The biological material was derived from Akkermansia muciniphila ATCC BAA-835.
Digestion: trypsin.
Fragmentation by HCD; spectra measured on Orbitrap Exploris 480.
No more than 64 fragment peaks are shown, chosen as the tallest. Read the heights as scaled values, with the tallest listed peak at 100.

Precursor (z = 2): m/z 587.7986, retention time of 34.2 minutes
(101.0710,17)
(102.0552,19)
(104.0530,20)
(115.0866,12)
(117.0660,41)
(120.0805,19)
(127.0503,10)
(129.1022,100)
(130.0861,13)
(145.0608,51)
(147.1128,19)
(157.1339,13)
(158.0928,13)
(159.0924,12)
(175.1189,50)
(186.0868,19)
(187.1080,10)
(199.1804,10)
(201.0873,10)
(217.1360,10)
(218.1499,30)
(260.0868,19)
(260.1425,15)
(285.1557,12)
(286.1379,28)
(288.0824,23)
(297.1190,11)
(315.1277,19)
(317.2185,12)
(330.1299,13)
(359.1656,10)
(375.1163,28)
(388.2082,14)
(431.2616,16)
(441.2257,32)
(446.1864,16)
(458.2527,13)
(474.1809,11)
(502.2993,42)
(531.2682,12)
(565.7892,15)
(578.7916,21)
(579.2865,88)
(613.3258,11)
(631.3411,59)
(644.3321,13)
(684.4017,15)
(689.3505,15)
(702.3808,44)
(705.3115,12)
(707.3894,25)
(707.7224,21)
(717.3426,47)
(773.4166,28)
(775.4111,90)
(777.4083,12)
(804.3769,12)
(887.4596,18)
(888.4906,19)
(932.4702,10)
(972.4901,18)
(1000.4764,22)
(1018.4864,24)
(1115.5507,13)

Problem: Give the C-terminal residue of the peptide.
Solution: Arginine, R.

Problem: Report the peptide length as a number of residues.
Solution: Length: 8 residues.

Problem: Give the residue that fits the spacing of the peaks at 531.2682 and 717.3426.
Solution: Gap: 186.0744 | Match: tryptophan (W) | Residue mass: 186.0793

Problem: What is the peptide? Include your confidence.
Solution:
  RSWTWPWR (almost certain, 98%)

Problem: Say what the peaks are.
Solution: 158.0928 [y1-NH3], 159.0924 [Imm-W], 175.1189 [y1], 441.2257 [y3-NH3], 458.2527 [y3], 531.2682 [b4], 578.7916 [prec-H2O^2], 579.2865 [prec-NH3^2], 644.3321 [y4], 689.3505 [a5], 717.3426 [b5], 972.4901 [a7], 1000.4764 [b7], 1018.4864 [y7]
Likely co-fragmented peptide: SGDDVMKAMQDALKNKEALNAAEANVAK (5+, m/z 587.30): 145.0608 [b2], 147.1128 [y1], 218.1499 [y2], 260.0868 [b3], 317.2185 [y3], 375.1163 [b4], 431.2616 [y4], 474.1809 [b5], 502.2993 [y5], 631.3411 [y6], 702.3808 [y7], 773.4166 [y8], 887.4596 [y9]